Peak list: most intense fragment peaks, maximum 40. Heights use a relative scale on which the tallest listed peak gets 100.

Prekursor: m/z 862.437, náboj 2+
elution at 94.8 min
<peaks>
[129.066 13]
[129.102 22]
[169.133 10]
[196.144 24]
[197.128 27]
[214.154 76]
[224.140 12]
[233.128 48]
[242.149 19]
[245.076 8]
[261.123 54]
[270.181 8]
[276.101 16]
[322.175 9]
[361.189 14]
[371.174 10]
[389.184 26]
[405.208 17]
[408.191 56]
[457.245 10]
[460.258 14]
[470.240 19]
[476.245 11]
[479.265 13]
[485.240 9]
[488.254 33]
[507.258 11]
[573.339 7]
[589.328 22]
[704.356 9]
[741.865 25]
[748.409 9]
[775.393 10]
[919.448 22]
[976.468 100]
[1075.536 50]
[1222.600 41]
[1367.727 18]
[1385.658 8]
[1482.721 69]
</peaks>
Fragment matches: internal AG 129.066, y(1)-H2O 129.102, a(2) 214.154, b(2)-H2O 224.140, internal PY-CO 233.128, b(2) 242.149, internal PY 261.123, b(3)-NH3 322.175, internal FVGG 361.189, y(4) 405.208, internal PYF 408.191, y(5) 476.245, b(4)-NH3 485.240, internal PYFV 507.258, y(6) 589.328, y(7) 704.356, y(15)++ 741.865, y(8) 775.393, y(10) 919.448, y(11) 976.468, y(12) 1075.536, y(13) 1222.600, y(14) 1385.658, y(15) 1482.721
Best hit: QIPYFVGGSADLAGSNK, 99%
PTMs: none | Elemental formula: C77H118N20O25 | Calculated monoisotopic mass: 1722.8577 Da | Share of listed intensity explained: 74% | Bonds covered: 11 of 16 | Species: Bacillus atrophaeus | Residues whose order the peaks leave open: Q1-I2, G8-S9, G14-K17

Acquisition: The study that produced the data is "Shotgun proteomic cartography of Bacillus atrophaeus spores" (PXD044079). Organism of origin: Bacillus atrophaeus ATCC 9372. Shotgun proteomics was used to catalogue the proteome of Bacillus atrophaeus spores, a biological indicator used to test decontamination procedures. Four spore protein samples were analysed. Experimental condition: strain: ATCC 9372; material: spores; extract: SDS-PAGE single band, trypsin digest. Protease: trypsin. Measurements were performed with Q Exactive HF as the instrument.